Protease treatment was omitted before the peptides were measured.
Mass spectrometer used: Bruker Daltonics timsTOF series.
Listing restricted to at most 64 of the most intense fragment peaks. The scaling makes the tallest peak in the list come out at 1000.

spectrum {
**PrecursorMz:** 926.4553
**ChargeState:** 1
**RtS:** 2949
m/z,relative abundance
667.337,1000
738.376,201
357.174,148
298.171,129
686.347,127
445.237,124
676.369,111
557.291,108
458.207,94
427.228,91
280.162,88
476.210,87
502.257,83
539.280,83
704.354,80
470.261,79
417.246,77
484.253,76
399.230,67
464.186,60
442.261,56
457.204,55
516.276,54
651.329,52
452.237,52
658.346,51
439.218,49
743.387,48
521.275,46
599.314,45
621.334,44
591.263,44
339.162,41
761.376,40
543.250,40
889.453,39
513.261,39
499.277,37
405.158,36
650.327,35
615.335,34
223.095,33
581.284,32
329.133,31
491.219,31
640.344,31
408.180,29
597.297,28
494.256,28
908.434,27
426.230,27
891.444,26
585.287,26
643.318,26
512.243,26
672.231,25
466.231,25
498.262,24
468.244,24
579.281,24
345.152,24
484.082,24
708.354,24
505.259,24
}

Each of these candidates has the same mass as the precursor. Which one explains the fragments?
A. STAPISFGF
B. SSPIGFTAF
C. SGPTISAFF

Final answer: A, STAPISFGF. Count of matched b and y ions: 8 for A, 1 for B and 1 for C.

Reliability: very strong
Labelled peaks: {"y6": 667.337, "y7": 738.376, "b4": 357.174, "internal PIS": 298.171, "b7-H2O": 686.347, "internal PISF": 445.237, "a7": 676.369, "b6": 557.291, "internal PIS-H2O": 280.162, "internal PISFG": 502.257, "b6-H2O": 539.280, "b7": 704.354, "b5": 470.261, "a5": 442.261, "y4": 457.204, "b4-H2O": 339.162, "b8": 761.376}